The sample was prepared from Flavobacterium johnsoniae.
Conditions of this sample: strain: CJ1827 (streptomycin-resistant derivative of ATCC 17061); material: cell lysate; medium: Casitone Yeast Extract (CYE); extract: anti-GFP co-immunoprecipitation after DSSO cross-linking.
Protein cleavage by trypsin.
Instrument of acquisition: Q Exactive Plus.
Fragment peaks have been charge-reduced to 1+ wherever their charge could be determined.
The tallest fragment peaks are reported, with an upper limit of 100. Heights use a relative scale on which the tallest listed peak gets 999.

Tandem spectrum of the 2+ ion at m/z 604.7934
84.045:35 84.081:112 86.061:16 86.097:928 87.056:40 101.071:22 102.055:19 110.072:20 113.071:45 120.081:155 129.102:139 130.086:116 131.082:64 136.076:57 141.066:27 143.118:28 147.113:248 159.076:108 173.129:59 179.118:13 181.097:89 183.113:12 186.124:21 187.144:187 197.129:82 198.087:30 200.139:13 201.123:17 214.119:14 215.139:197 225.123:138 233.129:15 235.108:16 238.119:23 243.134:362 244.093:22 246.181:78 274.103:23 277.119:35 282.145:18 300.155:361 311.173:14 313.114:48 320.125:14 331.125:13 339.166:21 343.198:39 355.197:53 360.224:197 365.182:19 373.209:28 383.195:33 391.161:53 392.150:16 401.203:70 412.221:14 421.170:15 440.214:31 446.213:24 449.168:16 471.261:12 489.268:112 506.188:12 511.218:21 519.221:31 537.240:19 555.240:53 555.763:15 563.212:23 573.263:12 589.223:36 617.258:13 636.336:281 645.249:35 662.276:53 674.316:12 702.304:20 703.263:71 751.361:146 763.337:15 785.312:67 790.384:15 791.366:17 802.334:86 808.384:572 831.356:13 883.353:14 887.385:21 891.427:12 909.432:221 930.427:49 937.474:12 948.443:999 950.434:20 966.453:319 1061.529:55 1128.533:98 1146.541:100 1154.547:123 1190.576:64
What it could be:
  [+27.9949]-TLGTGDFENVK [85%]
Mods: formylation on the N-terminus | Chemical formula: C52H81N13O20 | Mass error: +0.1 ppm | Source protein: T9SS sorting signal type C domain-containing protein (SAMN05444388_1341, A0A1M5WDX0) | Protein positions: 376-386 | Protein's organism: Flavobacterium johnsoniae | Order not fixed by the main ion series: T1-L2
Peak identities:
immonium E-H2O	84.045
immonium K-NH3	84.081
immonium L/I	86.097
immonium N	87.056
a1	102.055
immonium F	120.081
y1-H2O	129.102
y1-NH3	130.086
int GT-CO	131.082
int GT-H2O	141.066
y1	147.113
int GT	159.076
int NV-CO	186.124
int NV	214.119
a2	215.139
b2-H2O	225.123
b2	243.134
int EN	244.093
y2	246.181
int TGD	274.103
int FE	277.119
b3-H2O	282.145
b3	300.155
int GDF	320.125
int GTGD	331.125
y3-NH3	343.198
y3	360.224
a4	373.209
b4-H2O	383.195
int FEN	391.161
b4	401.203
int TGDF	421.170
b5-H2O	440.214
y8-H2O(2+)	446.213
int GDFE	449.168
y4-H2O	471.261
y4	489.268
int DFEN	506.188
b6-H2O	555.240
y5	636.336
b7-H2O	702.304
y6	751.361
y7	808.384
b8-H2O	831.356
y8-H2O	891.427
y8	909.432
y9-H2O	948.443
y9	966.453
y10-H2O	1061.529